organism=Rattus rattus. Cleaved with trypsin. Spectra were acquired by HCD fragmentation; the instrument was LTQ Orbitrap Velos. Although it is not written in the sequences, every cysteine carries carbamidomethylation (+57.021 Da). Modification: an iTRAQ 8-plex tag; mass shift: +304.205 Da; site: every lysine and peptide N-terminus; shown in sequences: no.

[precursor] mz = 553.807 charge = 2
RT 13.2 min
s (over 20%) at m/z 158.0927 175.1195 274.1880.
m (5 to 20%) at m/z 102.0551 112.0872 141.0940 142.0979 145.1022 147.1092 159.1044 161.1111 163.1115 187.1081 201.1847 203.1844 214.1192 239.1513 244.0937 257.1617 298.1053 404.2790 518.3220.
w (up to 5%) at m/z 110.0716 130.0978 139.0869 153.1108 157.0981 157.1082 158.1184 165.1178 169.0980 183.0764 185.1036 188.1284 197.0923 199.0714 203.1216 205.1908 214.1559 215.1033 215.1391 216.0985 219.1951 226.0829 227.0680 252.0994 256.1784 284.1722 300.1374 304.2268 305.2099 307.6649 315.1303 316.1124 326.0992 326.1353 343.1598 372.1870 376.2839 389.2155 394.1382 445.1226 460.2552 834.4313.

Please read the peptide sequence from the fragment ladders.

The precursor, m/z 553.807 with charge state 2+, has neutral mass 1105.599 Da.

y series, reading in from the C-terminus, initial value water plus a proton (19.018):
y1 175.1195: +156.1017 = R
y2 274.1880: +99.0685 = V
y3 389.2155: +115.0275 = D
y4 460.2552: +71.0397 = A
Remainder from the last y ion to MH+: 646.35 = a gap (residues unknown)

b ladder from the N-terminus, baseline proton = 1.007:
b1 404.2790: +403.2717 = V with the terminal +304.21
b2 518.3220: +114.0430 = N

b 518.3220 plus y 460.2552 differs from the neutral mass plus two protons by 129.04 = E

Peptide: VNEADVR | calculated mass: 1105.603 Da.

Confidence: 0.99
Assignments:
102.06 immonium E
112.09 immonium R-NH3
157.11 y1-H2O+
158.09 y1-NH3+
175.12 y1+
187.11 int. DV-CO
215.10 int. DV
216.10 int. NE-CO
226.08 int. NE-H2O
244.09 int. NE
256.18 y2-H2O+
257.16 y2-NH3+
274.19 y2+
298.11 int. EAD-H2O
305.21 cleaved tag
315.13 int. NEA
316.11 int. EAD
372.19 y3-NH3+
376.28 a1+
389.22 y3+
404.28 b1+
460.26 y4+
518.32 b2+